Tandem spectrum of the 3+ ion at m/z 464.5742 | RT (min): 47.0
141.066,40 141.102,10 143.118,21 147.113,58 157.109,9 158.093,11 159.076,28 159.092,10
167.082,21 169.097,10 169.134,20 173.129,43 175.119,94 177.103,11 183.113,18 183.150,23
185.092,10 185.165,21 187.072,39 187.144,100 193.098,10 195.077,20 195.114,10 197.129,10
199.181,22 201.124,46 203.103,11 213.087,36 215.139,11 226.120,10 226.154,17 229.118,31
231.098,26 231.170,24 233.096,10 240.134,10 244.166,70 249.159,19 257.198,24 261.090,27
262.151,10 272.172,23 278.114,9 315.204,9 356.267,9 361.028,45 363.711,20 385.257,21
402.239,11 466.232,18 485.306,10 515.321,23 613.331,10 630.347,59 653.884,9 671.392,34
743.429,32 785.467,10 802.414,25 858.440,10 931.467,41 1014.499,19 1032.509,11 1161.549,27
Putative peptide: KKVEGEMETEVI
Match probability: 0.90
Chemical formula: C59H102N14O22S; Intensity explained: 14%; Bond coverage: 7 of 11; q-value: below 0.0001; Species: Equus caballus; Observed mass: 1390.701 Da; Order not shown by the fragments: G5-M7, V11-I12
Fragment matches: 231.17 y2 | 257.20 b2 | 356.27 b3 | 466.23 b8++ | 485.31 b4 | 802.41 b7 | 931.47 b8 | 1014.50 b9-H2O | 1032.51 b9 | 1161.55 b10

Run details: The sample under study is from Equus caballus. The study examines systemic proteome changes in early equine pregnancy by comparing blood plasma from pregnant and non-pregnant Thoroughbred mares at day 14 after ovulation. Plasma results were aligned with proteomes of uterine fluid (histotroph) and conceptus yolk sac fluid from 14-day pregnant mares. Digestion of the proteins employed trypsin. Fragment ions were generated by HCD.